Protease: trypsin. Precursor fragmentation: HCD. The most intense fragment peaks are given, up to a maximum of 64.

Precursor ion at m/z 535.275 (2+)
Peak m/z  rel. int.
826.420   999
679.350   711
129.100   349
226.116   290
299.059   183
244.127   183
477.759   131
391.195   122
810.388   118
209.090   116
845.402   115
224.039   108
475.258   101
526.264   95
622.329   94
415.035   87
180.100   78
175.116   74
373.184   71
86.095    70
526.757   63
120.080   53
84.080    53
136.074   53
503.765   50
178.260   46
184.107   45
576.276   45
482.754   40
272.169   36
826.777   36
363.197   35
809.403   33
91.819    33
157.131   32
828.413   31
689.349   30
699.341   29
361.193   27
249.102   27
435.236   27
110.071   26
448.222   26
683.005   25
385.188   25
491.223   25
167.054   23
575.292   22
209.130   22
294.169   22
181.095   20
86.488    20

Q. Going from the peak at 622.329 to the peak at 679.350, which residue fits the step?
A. gap=57.021; residue=glycine (G); residue mass=57.021

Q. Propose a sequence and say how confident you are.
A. DKFGFSNVR - 0.99

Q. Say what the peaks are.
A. 84.080: K-NH3 immonium | 120.080: F immonium | 175.116: y1 | 226.116: b2-H2O | 244.127: b2 | 363.197: a3 | 373.184: b3-H2O | 391.195: b3 | 448.222: b4 | 475.258: y4 | 477.759: y8++ | 526.264: precursor-H2O++ | 526.757: precursor-NH3++ | 622.329: y5 | 679.350: y6 | 809.403: y7-NH3 | 826.420: y7